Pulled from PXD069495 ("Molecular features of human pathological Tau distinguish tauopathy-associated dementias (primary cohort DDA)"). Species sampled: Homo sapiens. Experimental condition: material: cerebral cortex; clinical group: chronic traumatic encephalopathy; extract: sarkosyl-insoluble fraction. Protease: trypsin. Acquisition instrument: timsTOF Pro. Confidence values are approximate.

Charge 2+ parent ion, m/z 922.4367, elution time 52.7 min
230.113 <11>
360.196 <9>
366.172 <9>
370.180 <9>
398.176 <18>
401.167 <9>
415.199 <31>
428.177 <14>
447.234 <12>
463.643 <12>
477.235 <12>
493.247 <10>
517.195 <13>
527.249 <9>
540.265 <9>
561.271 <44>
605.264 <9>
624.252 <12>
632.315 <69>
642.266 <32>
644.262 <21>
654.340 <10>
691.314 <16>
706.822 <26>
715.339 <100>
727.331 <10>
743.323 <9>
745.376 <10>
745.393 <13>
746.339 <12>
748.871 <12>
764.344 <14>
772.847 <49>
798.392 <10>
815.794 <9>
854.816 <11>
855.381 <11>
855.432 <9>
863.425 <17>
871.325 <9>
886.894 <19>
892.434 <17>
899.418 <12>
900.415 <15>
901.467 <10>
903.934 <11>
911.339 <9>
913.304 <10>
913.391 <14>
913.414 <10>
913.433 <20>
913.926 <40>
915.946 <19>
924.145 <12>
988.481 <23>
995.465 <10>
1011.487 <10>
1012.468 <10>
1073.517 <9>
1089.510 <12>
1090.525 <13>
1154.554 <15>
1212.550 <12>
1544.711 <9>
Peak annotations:
y4	447.234
y5 +N	561.271
y6 +A	632.315
y7 +I	745.393
y9 +NE	988.481
y10 +T	1089.510
y13++ +PNE	715.339
y14 +D	1544.711
y14++	772.847
b3 +WLD	415.199
b10	1212.550
y13-NH3++	706.822
y14-NH3++	764.344
parent-H2O++	913.433
parent-NH3++	913.926
Likeliest peptide: WLDPNETNEIANANSR (very strong, 99%)
Modified residues: none
Molecular formula: C77H118N24O29
Bonds covered: 8 of 15
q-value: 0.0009
Measured neutral mass: 1842.859 Da